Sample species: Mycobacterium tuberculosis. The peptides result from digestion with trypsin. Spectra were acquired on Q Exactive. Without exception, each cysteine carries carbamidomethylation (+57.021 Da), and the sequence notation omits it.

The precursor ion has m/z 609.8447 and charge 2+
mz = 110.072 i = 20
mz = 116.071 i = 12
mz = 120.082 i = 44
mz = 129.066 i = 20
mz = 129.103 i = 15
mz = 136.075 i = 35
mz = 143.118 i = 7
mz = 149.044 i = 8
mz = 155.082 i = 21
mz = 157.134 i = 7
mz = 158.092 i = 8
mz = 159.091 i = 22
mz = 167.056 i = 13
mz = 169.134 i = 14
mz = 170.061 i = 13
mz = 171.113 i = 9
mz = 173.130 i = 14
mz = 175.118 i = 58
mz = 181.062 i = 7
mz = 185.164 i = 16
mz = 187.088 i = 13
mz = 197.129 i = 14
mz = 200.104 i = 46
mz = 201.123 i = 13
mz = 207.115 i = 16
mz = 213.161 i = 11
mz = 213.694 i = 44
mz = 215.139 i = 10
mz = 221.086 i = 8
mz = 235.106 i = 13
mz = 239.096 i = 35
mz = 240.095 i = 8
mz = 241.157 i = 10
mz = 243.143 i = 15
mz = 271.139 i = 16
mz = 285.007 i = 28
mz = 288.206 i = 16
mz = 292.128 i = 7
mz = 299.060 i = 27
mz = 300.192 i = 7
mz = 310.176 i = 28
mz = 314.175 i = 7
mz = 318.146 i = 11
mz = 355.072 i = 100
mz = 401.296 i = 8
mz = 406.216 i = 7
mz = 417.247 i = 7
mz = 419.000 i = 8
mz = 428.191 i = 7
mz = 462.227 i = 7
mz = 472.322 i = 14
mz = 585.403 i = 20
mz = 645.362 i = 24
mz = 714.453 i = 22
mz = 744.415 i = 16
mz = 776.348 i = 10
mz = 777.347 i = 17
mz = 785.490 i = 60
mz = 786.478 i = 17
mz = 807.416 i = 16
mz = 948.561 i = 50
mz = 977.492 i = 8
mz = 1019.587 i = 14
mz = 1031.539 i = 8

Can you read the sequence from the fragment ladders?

Charge 2+ and m/z 609.8447 put the neutral mass of the precursor at 1217.675 Da.

y series, C-terminal end first, starting from the mass of water plus a proton (19.018):
y1 175.118: +156.100 = R
y2 288.206: +113.088 = L/I
y4 472.322: +184.116 = possibly A + L/I
y5 585.403: +113.081 = L/I
y6 714.453: +129.050 = E
y7 785.490: +71.037 = A
y8 948.561: +163.071 = Y
y9 1019.587: +71.026 = A
Gap from the last y ion to MH+: 199.10 = possibly A + Q

Reading from the N-terminal end, the b series starts at a proton (1.007):
b? 129.066: +128.059 = possibly Q, or A + G
b? 200.104: +71.038 = A
b? 271.139: +71.035 = A

Reading, N- to C-terminus: [128.059]AAYAEL[184.116]LR (unresolved stretches are given as masses). Any L could be I.

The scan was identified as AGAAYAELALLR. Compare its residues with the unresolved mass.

128.059 Da is AG, whose residues add up to 128.059.
184.116 Da is AL, whose residues add up to 184.121.
Total: 1217.677 Da calculated, 1217.675 Da from the precursor.

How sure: 0.99
Fragment matches: 175.118 = y1; 288.206 = y2; 472.322 = y4; 585.403 = y5; 714.453 = y6; 785.490 = y7; 948.561 = y8; 1019.587 = y9; 129.066 = b2; 200.104 = b3; 271.139 = b4; 158.092 = y1-NH3; 136.075 = immonium Y